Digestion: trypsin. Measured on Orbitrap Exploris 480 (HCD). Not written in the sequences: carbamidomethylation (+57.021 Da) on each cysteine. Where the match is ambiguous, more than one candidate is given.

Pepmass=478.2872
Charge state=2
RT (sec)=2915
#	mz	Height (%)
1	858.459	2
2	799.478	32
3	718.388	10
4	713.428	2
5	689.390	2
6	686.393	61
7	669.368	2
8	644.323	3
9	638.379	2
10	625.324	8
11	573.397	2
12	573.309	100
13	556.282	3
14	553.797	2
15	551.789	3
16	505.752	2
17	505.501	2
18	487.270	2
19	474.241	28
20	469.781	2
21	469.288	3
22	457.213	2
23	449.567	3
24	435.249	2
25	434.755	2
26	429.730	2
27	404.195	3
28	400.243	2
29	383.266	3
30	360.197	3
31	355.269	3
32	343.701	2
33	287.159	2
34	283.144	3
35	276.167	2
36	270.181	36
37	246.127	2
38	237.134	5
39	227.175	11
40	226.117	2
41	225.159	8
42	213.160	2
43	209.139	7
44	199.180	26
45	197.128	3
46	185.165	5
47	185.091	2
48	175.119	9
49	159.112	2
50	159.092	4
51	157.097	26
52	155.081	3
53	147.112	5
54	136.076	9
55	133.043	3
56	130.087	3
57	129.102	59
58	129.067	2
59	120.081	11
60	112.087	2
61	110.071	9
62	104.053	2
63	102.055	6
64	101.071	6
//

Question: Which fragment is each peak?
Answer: 112.09 = R-NH3 immonium, 129.10 = a2, 157.10 = b2, 175.12 = y1, 185.17 = internal VL-CO, 199.18 = internal LI-CO, 213.16 = internal VL, 227.18 = internal LI, 270.18 = b3, 287.16 = y5++, 343.70 = y6++, 355.27 = a4, 360.20 = y3, 383.27 = b4, 400.24 = y7++, 457.21 = y4-NH3, 474.24 = y4, 556.28 = y5-NH3, 573.31 = y5, 669.37 = y6-NH3, 686.39 = y6, 799.48 = y7

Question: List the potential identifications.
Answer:
  GVLIVNNAR [99%]

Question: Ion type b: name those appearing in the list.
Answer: b2, b3 and b4.

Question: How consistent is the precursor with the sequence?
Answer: Against the calculated m/z of 478.2878, the error is -1.3 ppm.

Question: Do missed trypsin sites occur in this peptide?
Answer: Zero.

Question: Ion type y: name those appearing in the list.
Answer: y1, y3, y4, y5, y6 and y7.